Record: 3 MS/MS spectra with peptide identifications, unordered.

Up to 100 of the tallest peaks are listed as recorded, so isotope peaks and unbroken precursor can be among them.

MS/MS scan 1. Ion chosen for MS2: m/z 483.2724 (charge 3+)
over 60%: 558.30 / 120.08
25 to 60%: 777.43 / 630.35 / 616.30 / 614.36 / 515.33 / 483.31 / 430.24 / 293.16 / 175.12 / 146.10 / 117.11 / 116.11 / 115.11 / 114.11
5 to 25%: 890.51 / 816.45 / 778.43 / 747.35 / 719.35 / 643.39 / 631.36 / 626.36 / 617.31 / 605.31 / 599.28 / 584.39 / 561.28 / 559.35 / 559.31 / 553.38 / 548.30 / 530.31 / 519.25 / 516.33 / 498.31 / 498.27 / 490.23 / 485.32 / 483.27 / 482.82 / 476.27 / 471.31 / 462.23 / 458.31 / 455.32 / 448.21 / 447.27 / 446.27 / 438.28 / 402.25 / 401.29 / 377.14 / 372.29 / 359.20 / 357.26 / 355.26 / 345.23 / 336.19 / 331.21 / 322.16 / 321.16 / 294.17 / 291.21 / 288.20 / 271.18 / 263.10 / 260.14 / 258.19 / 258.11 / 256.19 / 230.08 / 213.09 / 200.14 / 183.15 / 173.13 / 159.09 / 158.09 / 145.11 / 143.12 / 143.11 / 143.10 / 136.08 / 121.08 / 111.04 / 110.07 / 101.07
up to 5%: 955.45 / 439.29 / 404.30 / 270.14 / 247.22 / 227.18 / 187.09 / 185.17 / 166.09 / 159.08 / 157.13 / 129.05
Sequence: [+144.1021]-DVAQIFN[+0.9840]NILR
Match confidence: firm, 99%
Lower-ranked matches: none in contention
Precursor neutral mass: 1446.795 Da
Fragment ions: 175.12 (y1), 288.20 (y2), 401.29 (y3), 515.33 (y4), 630.35 (y5), 777.43 (y6), 890.51 (y7), 260.14 (b1), 359.20 (b2), 430.24 (b3), 558.30 (b4), 158.09 (y1-NH3), 271.18 (y2-NH3), 498.31 (y4-NH3), 331.21 (a2), 402.25 (a3), 530.31 (a4), 483.27 (prec^3), 377.14 (internal FN[+0.9840]N), 490.23 (internal IFN[+0.9840]N), 101.07 (immonium Q), 120.08 (immonium F), 145.11 (cleaved tag), 114.11 (reporter ion), 115.11 (reporter ion), 116.11 (reporter ion), 117.11 (reporter ion), 121.08 (immonium F M+1), 516.33 (y4 M+1), 559.31 (b4 M+1), 631.36 (y5 M+1), 778.43 (y6 M+1)

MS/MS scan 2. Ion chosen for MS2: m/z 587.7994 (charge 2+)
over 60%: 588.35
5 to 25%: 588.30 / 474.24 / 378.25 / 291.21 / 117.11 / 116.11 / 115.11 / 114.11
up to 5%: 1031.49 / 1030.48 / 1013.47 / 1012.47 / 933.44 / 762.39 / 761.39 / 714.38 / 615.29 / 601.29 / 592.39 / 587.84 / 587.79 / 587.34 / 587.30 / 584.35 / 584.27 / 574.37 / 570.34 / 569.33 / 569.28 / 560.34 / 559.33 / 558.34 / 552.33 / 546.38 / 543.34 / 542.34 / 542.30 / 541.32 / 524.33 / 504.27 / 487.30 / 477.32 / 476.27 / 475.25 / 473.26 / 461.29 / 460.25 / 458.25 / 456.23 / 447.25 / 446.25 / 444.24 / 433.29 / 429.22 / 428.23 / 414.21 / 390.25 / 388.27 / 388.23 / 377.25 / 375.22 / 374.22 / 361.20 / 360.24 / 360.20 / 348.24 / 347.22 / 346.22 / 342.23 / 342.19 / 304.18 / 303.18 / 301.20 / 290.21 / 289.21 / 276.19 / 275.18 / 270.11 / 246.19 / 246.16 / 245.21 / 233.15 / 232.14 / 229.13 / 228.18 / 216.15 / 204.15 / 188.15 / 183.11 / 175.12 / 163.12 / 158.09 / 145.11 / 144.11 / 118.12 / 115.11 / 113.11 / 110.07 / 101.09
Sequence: [+144.1021]-PGDGGSLGSGAR
Match confidence: good, 85%
Lower-ranked matches: none in contention
Precursor neutral mass: 1173.584 Da
Fragment ions: 175.12 (y1), 246.16 (y2), 303.18 (y3), 761.39 (y9), 933.44 (y11), 414.21 (b3), 615.29 (b6), 158.09 (y1-NH3), 229.13 (y2-NH3), 429.22 (y5-H2O), 542.30 (y6-H2O), 145.11 (cleaved tag), 114.11 (reporter ion), 115.11 (reporter ion), 115.11 (reporter ion), 116.11 (reporter ion), 117.11 (reporter ion), 118.12 (reporter ion M+1), 304.18 (y3 M+1), 762.39 (y9 M+1)

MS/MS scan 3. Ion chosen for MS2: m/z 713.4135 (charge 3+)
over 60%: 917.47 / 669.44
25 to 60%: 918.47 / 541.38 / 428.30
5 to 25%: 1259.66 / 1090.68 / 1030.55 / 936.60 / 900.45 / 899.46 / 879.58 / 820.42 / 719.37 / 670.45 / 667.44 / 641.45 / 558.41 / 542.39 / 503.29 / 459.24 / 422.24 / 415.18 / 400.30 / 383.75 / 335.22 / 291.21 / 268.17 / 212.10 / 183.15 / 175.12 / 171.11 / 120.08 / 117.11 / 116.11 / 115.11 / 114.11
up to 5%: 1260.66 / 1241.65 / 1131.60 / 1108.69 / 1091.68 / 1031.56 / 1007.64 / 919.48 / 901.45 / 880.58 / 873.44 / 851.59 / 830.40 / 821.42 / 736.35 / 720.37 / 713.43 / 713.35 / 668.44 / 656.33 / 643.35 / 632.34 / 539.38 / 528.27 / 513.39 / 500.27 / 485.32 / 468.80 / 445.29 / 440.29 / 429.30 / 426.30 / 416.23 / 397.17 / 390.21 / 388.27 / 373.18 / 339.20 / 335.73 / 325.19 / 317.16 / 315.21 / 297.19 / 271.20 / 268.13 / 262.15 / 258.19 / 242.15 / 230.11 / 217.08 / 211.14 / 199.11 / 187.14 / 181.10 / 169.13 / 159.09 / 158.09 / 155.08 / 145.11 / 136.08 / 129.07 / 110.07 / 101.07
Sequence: [+144.1021]-IGILQPIGATIPTSELQSR
Match confidence: firm, 99%
Lower-ranked matches: none in contention
Precursor neutral mass: 2137.219 Da
Fragment ions: 175.12 (y1), 262.15 (y2), 390.21 (y3), 503.29 (y4), 632.34 (y5), 719.37 (y6), 820.42 (y7), 917.47 (y8), 459.24 (y8^2), 1030.55 (y9), 1131.60 (y10), 1259.66 (y12), 258.19 (b1), 315.21 (b2), 428.30 (b3), 541.38 (b4), 669.44 (b5), 879.58 (b7), 936.60 (b8), 1007.64 (b9), 1108.69 (b10), 158.09 (y1-NH3), 373.18 (y3-NH3), 899.46 (y8-H2O), 900.45 (y8-NH3), 1241.65 (y12-H2O), 1090.68 (b10-H2O), 400.30 (a3), 513.39 (a4), 641.45 (a5), 851.59 (a7), 129.07 (internal GA), 171.11 (internal GI), 181.10 (internal PT-H2O), 183.15 (internal PI-CO), 199.11 (internal PT), 211.14 (internal PI), 212.10 (internal GAT-H2O), 217.08 (internal SE), 230.11 (internal GAT), 242.15 (internal LQ), 268.17 (internal PIG), 339.20 (internal LQP), 415.18 (internal PTSE), 528.27 (internal PTSEL), 656.33 (internal PTSELQ), 101.07 (immonium Q), 145.11 (cleaved tag), 114.11 (reporter ion), 115.11 (reporter ion), 116.11 (reporter ion), 117.11 (reporter ion), 429.30 (b3 M+1), 542.39 (b4 M+1), 670.45 (b5 M+1), 720.37 (y6 M+1), 821.42 (y7 M+1), 880.58 (b7 M+1), 901.45 (y8-NH3 M+1), 918.47 (y8 M+1), 919.48 (y8 M+2), 1031.56 (y9 M+1), 1091.68 (b10-H2O M+1), 1260.66 (y12 M+1)

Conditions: Organism(s): Mus musculus. Sample details: material: sperm; itraq mix: Cmtm4 knockout and wild type. Digested with trypsin. MS used: Q Exactive.